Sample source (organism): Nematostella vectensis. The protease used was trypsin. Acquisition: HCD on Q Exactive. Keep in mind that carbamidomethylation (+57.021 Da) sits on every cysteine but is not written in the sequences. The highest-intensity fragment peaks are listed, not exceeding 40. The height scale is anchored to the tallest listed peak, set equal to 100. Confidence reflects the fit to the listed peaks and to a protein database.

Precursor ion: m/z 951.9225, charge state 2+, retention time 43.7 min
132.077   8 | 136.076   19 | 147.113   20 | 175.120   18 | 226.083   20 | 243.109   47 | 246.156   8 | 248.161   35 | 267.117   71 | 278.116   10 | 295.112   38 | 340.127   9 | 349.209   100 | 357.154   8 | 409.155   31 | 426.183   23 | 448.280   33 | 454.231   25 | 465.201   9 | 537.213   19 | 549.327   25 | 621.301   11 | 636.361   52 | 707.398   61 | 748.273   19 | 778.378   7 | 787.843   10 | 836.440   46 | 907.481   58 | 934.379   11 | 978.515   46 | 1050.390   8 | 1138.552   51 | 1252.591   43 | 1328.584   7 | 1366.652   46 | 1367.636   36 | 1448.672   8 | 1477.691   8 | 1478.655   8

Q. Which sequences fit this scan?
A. MYNQNNCAAEASTVTTK
Match probability: 0.99
Other possibilities: -

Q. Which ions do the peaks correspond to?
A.
| m/z | ion |
|---|---|
| 147.113 | y1 |
| 248.161 | y2 |
| 349.209 | y3 |
| 448.280 | y4 |
| 549.327 | y5 |
| 636.361 | y6 |
| 707.398 | y7 |
| 836.440 | y8 |
| 907.481 | y9 |
| 978.515 | y10 |
| 1138.552 | y11 |
| 1252.591 | y12 |
| 295.112 | b2 |
| 409.155 | b3 |
| 537.213 | b4 |
| 748.273 | b6-NH3 |
| 1050.390 | b9-NH3 |
| 267.117 | a2 |
| 243.109 | internal NQ |
| 278.116 | internal YN |
| 357.154 | internal NQN |
| 136.076 | immonium Y |

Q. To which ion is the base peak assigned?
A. m/z 349.209 is y3: the last 3 residues (TTK), charge 1+.

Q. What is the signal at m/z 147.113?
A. The signal at m/z 147.113 corresponds to y1, namely the last residue (K), charge 1+.